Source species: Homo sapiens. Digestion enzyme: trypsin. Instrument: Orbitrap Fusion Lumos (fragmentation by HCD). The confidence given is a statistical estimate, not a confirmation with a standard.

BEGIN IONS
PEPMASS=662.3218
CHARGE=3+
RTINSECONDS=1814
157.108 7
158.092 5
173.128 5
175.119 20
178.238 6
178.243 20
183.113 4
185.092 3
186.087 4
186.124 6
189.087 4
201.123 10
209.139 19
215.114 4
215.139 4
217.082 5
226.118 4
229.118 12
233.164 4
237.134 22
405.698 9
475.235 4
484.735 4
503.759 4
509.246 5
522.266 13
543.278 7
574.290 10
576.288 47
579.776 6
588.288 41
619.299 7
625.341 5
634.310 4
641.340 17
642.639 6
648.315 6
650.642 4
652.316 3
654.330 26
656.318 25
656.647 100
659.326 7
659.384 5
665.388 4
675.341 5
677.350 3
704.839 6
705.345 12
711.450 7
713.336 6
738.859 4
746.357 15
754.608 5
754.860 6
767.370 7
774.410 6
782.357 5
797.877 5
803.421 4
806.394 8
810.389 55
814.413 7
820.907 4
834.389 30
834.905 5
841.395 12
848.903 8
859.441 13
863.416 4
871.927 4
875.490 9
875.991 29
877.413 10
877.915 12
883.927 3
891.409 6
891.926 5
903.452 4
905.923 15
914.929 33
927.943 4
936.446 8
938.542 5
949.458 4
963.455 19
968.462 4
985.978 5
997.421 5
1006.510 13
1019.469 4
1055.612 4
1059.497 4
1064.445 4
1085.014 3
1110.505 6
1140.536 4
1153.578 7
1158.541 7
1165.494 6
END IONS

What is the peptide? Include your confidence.
RFSWGAEGQRPGFGYGGR (very strong, 99%)

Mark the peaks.
656.647	parent-NH3+++
810.389	y8
576.288	y11++
588.288	b10++
914.929	y17++
834.389	b7
656.318	y6
175.119	y1
905.923	b17++
705.345	b6
877.915	b16++ isotope
841.395	y16++
877.413	b16++
405.698	y8++
848.903	b15++
806.394	a7
1158.541	b10-NH3
767.370	b14++
157.108	y1-H2O
891.409	b8
704.839	y14++
713.336	y7
579.776	b10-NH3++
158.092	y1-NH3
509.246	y5
797.877	y15++
1019.469	b9
186.087	int. GQ
634.310	b5
738.859	b13++
475.235	y9-NH3++
863.416	a8
215.114	y2-NH3
949.458	y9-NH3
677.350	a6

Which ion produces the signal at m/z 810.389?
You are looking at y8 at m/z 810.389, which corresponds to the last 8 residues (PGFGYGGR), charge 1+.